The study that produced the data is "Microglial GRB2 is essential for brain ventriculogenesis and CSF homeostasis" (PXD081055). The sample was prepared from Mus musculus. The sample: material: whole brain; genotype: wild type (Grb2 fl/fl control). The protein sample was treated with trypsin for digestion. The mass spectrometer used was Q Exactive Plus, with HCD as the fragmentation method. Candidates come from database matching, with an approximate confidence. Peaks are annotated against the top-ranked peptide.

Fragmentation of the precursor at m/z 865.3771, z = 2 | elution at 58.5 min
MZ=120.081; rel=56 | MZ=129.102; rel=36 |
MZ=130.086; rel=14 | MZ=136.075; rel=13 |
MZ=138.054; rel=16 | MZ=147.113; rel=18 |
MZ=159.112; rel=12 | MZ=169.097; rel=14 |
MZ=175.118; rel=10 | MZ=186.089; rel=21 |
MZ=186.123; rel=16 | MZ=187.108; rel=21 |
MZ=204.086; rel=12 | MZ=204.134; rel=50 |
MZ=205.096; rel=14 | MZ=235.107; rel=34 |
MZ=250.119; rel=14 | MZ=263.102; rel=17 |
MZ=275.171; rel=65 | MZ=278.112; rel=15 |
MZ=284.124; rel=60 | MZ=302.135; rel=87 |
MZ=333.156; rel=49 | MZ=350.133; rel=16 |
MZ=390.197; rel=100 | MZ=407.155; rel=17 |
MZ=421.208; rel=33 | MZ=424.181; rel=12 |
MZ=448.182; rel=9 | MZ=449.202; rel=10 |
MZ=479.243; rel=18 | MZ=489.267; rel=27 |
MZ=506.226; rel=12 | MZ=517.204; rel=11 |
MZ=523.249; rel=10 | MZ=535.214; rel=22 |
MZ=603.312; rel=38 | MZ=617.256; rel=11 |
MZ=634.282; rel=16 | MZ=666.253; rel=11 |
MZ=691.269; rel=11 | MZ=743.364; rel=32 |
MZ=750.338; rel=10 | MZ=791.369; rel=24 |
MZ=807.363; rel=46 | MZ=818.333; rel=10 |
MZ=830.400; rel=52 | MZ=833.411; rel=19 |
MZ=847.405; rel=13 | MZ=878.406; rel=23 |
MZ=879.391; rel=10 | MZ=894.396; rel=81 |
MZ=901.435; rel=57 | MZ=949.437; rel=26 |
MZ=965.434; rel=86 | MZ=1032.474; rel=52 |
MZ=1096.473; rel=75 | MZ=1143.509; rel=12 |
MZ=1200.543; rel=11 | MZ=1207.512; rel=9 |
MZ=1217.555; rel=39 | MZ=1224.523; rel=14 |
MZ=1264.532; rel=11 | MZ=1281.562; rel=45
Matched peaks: y(1) +K = 147.113, y(2) +G = 204.134, y(3) +A = 275.171, y(4) +D = 390.197, y(5) +V = 489.267, y(6) +N = 603.312, y(7) +M(+15.99) = 750.338, y(8) +G = 807.363, y(9) +S = 894.396, y(10) +A = 965.434, y(11) +M = 1096.473, y(12) +Q = 1224.523, y(13) +G = 1281.562, b(2) +VS = 187.108, b(3) +D = 302.135, b(4) +F = 449.202, b(5) +G = 506.226, b(6) +Q = 634.282, y(1)-H2O = 129.102, y(1)-NH3 = 130.086, y(2)-H2O = 186.123, y(8)-CH4SO = 743.364, y(9)-CH4SO = 830.400, y(10)-CH4SO = 901.435, y(11)-CH4SO = 1032.474, y(12)-NH3 = 1207.512, y(13)-CH4SO = 1217.555, y(13)-NH3 = 1264.532, b(2)-H2O = 169.097, b(3)-H2O = 284.124, b(6)-NH3 = 617.256, a(2) = 159.112, a(4) = 421.208, GQ internal = 186.089, FG internal = 205.096, DF-CO internal = 235.107, DF internal = 263.102, FGQ internal = 333.156, SDF internal = 350.133, SDFG internal = 407.155, DFGQ internal = 448.182, immonium F = 120.081
Matches:
  VSDFGQMASGM(+15.99)NVDAGK - 98%
Modifications: oxidation on M11
Theoretical neutral mass: 1728.7447 Da
Precursor error: -2.9 ppm
Backbone bonds with an ion: 15 of 16
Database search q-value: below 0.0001
Measured neutral mass: 1728.740 Da
Order not fixed by the main ion series: V1-S2